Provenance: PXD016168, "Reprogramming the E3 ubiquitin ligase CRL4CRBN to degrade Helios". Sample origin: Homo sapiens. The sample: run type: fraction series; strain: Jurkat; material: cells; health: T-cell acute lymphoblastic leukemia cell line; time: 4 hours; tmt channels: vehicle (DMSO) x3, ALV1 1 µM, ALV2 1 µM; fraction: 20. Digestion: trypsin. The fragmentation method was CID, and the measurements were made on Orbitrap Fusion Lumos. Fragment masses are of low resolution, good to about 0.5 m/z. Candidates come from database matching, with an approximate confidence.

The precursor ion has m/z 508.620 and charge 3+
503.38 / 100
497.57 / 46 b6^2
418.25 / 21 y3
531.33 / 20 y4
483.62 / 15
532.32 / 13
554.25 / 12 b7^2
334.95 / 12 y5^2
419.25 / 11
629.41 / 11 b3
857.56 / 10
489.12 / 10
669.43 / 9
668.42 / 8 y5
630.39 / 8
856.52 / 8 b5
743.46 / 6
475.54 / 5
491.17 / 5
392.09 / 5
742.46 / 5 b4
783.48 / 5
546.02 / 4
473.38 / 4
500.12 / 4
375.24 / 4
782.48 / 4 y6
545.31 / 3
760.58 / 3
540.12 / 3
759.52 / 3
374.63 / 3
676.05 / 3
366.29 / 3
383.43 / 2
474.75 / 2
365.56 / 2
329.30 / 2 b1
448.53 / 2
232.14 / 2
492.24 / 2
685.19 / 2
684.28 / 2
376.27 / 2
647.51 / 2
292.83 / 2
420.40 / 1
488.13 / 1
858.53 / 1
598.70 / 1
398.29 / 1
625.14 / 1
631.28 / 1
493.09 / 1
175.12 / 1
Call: (+229.16)-VWNLNHLWGR [very high]
Monoisotopic mass: 1522.8360 Da
Share of listed intensity explained: 36%
Backbone bonds with an ion: 6 of 9
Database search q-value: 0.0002
Species: Homo sapiens
Observed mass: 1522.838 Da